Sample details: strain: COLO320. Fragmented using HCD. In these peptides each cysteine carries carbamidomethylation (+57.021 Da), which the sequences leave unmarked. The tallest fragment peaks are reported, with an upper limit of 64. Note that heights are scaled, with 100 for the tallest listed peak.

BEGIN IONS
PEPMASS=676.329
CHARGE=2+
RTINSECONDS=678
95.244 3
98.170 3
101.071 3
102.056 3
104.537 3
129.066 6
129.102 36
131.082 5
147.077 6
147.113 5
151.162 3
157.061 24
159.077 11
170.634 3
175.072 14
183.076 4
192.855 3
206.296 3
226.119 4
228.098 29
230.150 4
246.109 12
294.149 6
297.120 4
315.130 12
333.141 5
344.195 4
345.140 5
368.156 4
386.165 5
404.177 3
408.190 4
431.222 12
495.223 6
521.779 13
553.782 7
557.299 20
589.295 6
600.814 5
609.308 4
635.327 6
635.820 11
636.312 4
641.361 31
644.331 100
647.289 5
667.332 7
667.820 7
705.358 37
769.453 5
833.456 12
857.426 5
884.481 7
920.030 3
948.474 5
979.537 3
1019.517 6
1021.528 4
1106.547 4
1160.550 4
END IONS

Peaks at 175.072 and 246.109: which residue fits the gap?
For a gap of 71.037, the match is alanine (A), with residue mass 71.037.

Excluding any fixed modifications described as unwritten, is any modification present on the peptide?
Yes, modified as follows: oxidation on M12.

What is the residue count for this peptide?
Peptide length = 13 residues.

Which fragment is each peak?
147.113: y1 +K | 294.149: y2 +M(ox) | 408.190: y3 +N | 495.223: y4 +S | 705.358: y6 +PL | 833.456: y7 +K | 948.474: y8 +D | 1019.517: y9 +A | 1106.547: y10 +S | 553.782: y10++ | 589.295: y11++ +A | 175.072: b2 +SS | 246.109: b3 +A | 333.141: b4 +S | 404.177: b5 +A | 647.289: b7 +DK | 857.426: b9 +PL | 129.102: y1-H2O | 230.150: y2-CH4SO | 344.195: y3-CH4SO | 431.222: y4-CH4SO | 641.361: y6-CH4SO | 769.453: y7-CH4SO | 884.481: y8-CH4SO | 521.779: y10-CH4SO++ | 1160.550: y11-NH3 | 557.299: y11-CH4SO++ | 157.061: b2-H2O | 228.098: b3-H2O | 315.130: b4-H2O | 386.165: b5-H2O | 147.077: a2 | 644.331: prec-CH4SO++ | 667.332: prec-H2O++ | 667.820: prec-NH3++ | 131.082: int. SA-CO | 159.077: int. SA | 345.140: int. ASAD

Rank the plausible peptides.
#1 SSASADKPLSNM(ox)K	near certain, 99%

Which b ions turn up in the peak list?
b2, b3, b4, b5, b7 and b9.

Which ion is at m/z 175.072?
m/z 175.072 is due to b2, that is, the first 2 residues (SS), charge 1+.

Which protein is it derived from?
Poly [ADP-ribose] polymerase 1 (PARP1, P09874), residues 382 to 394.

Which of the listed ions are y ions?
y1, y2, y3, y4, y6, y7, y8, y9, y10 and y11.